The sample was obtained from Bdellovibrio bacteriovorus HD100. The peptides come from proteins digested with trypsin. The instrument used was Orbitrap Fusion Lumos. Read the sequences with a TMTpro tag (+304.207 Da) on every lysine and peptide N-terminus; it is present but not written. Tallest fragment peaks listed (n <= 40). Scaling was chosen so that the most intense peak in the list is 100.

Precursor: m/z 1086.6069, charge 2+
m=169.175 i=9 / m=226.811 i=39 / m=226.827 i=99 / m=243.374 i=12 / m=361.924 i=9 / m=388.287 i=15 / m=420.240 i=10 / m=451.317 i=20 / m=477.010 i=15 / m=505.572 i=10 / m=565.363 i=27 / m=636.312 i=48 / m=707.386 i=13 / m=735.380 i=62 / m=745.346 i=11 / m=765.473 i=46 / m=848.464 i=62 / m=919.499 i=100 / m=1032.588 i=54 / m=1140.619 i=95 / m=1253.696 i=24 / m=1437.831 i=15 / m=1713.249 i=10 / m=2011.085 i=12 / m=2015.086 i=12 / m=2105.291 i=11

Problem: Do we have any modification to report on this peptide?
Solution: Nope.

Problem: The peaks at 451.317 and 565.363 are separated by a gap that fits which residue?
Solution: The separation is 114.046, consistent with asparagine (N) at residue mass 114.043.

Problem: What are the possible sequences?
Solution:
  DSEVIALPYDSLNK [very strong]

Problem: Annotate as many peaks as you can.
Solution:
919.499 → b6
1140.619 → y7
735.380 → b4
848.464 → b5
1032.588 → b7
636.312 → b3
765.473 → y4
565.363 → y2
1253.696 → y8
451.317 → y1
1437.831 → y10
707.386 → a4
420.240 → b1

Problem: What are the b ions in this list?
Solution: b1, b3, b4, b5, b6 and b7.

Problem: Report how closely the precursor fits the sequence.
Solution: A theoretical m/z of 1086.6058 puts the error at +1.0 ppm.

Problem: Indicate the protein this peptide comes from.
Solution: Cyclic nucleotide-binding domain-containing protein (Bd2098, Q6MLB6), residues 73 to 86.